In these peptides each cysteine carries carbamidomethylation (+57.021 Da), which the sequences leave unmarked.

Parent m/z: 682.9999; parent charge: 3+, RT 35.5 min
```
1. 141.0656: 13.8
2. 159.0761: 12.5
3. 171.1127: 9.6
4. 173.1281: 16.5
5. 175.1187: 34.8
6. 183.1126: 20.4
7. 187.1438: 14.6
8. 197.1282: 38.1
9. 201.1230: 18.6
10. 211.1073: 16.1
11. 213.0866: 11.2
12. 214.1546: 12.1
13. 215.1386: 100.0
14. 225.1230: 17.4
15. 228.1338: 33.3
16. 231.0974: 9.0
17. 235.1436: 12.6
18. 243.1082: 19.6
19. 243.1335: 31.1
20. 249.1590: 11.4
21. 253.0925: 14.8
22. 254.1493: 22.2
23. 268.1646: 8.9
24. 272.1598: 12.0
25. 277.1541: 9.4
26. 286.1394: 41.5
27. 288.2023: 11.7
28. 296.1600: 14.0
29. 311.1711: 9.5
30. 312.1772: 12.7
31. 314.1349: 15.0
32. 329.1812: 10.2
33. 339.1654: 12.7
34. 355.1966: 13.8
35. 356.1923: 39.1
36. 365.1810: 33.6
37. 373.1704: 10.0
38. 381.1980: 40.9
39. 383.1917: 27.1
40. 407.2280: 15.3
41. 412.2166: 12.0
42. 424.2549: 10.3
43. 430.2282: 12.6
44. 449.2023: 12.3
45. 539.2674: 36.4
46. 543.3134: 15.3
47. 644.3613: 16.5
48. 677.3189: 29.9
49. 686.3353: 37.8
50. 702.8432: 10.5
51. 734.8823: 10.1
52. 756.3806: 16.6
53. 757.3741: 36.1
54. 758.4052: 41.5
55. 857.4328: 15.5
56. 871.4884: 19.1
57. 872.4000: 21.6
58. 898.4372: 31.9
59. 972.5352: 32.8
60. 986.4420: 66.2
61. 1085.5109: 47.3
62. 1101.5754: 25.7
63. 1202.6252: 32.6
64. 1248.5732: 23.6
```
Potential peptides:
1. ELASLGDIYVNDAFGTS[-18.0106]HR (85%)
Elemental formula: C90H135N25O30
Theoretical neutral mass: 2045.9807 Da
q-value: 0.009
Source protein: Phosphoglycerate kinase (pgk, A0A1H3A1R9)
Residues whose order the peaks leave open: E1-L2, A3-D7, A13-F14, G15-T16
Identified fragments:
141.0656 int AS-H2O
159.0761 int AS
171.1127 int LG
173.1281 int SL-CO
175.1187 y1
183.1126 int SL-H2O
201.1230 int SL
215.1386 a2
225.1230 b2-H2O
243.1335 b2
249.1590 int IY-CO
254.1493 int LAS-H2O
272.1598 int LAS
277.1541 int IY
286.1394 int LGD
296.1600 b3-H2O
312.1772 y2
329.1812 int ASLG
373.1704 int SLGD
381.1980 y3
383.1917 b4-H2O
449.2023 int GDIY
539.2674 y5
677.3189 p-NH3^3
686.3353 b7
757.3741 y7
872.4000 y8
986.4420 y9
1085.5109 y10
1248.5732 y11

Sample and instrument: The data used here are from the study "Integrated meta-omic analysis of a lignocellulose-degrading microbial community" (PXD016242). enzyme=trypsin. The spectra come from Q Exactive, and fragmentation was by HCD.